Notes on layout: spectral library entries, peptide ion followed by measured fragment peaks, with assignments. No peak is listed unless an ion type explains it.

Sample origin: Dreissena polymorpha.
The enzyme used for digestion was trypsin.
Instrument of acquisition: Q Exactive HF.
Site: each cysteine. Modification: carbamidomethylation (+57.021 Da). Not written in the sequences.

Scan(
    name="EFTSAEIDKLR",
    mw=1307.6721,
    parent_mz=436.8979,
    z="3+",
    msms={102.055: (26, "a1"), 120.081: (100, "F immonium"), 131.082: (35, "internal SA-28"), 159.076: (35, "internal SA"), 161.092: (28, "internal TS-28"), 171.076: (24, "internal TS-18"), 173.092: (12, "internal AE-28"), 175.119: (34, "y1"), 189.087: (17, "internal TS"), 200.139: (3, "y3-17^2"), 201.087: (18, "internal AE"), 208.653: (3, "y3^2"), 249.123: (37, "a2"), 259.108: (16, "b2-18"), 266.165: (2, "y4^2"), 288.121: (18, "internal SAE"), 288.202: (22, "y2"), 322.708: (18, "y5^2"), 360.154: (8, "b3-18"), 378.224: (32, "y6-18^2"), 387.229: (14, "y6^2"), 389.164: (3, "internal TSAE"), 399.273: (3, "y3-17"), 416.297: (53, "y3"), 422.749: (35, "y7^2"), 457.258: (4, "y8-18^2"), 466.264: (43, "y8^2"), 507.780: (4, "y9-18^2"), 516.790: (15, "y9^2"), 531.325: (68, "y4"), 627.377: (3, "y5-17"), 644.410: (60, "y5"), 755.441: (8, "y6-18"), 773.452: (52, "y6"), 844.488: (33, "y7"), 931.517: (9, "y8")}
)
Posterior probability: 0.99

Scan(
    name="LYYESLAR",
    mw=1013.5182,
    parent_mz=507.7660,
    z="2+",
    msms={84.045: (4, "E-18 immonium"), 86.097: (74, "L/I immonium"), 136.076: (100, "Y immonium"), 158.093: (2, "y1-17"), 173.129: (3, "internal SL-28"), 175.119: (18, "y1"), 201.125: (1, "internal SL"), 229.129: (3, "y2-17"), 246.156: (3, "y2"), 249.160: (59, "a2"), 265.119: (4, "internal YE-28"), 272.160: (1, "internal SLA"), 277.155: (12, "b2"), 293.114: (6, "internal YE"), 299.139: (7, "internal YY-28"), 327.137: (1, "internal YY"), 342.214: (1, "y3-17"), 359.241: (3, "y3"), 362.135: (1, "internal YES-18"), 380.147: (4, "internal YES"), 429.241: (2, "y4-17"), 446.271: (27, "y4"), 557.301: (4, "y5-18"), 575.315: (22, "y5"), 721.357: (2, "y6-17"), 738.378: (73, "y6"), 901.441: (18, "y7")}
)
Posterior probability: 0.99

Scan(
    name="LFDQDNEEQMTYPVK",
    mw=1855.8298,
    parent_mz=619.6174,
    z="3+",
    msms={129.102: (38, "y1-18"), 130.086: (21, "y1-17"), 136.076: (40, "Y immonium"), 147.113: (44, "y1"), 169.133: (32, "internal PV-28"), 197.128: (25, "internal PV"), 230.078: (3, "internal DN"), 233.165: (34, "a2"), 237.124: (5, "internal TY-28"), 244.093: (21, "internal DQ"), 246.181: (15, "y2"), 261.124: (4, "internal YP"), 261.159: (20, "b2"), 265.119: (4, "internal TY"), 343.234: (100, "y3"), 359.120: (15, "internal DQD"), 376.187: (14, "b3"), 424.719: (5, "y7-18^2"), 506.297: (32, "y4"), 607.345: (28, "y5"), 733.316: (4, "b6"), 738.382: (31, "y6"), 849.424: (16, "y7-17"), 862.359: (5, "b7"), 866.446: (16, "y7"), 977.485: (4, "y8-18"), 995.494: (4, "y8")}
)
Posterior probability: 0.99

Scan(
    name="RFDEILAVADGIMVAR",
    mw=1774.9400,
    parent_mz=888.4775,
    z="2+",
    msms={157.108: (6, "y1-18"), 158.093: (5, "y1-17"), 171.112: (4, "internal AV"), 175.119: (47, "y1"), 229.132: (6, "y2-17"), 246.156: (4, "y2"), 419.202: (45, "b3"), 531.220: (10, "b4-17"), 548.248: (12, "b4"), 646.370: (100, "y6"), 774.411: (4, "b6"), 828.420: (5, "b7-17"), 832.440: (8, "y8"), 845.445: (11, "b7"), 879.471: (9, "precursor-18^2"), 879.967: (56, "precursor-17^2"), 931.508: (4, "y9"), 944.511: (9, "b8"), 1002.536: (11, "y10"), 1113.555: (12, "b10-17"), 1115.616: (14, "y11"), 1130.585: (66, "b10"), 1187.604: (15, "b11"), 1228.704: (15, "y12"), 1300.689: (9, "b12"), 1357.745: (29, "y13"), 1431.733: (6, "b13"), 1472.767: (4, "y14"), 1619.846: (12, "y15")}
)
Posterior probability: 0.99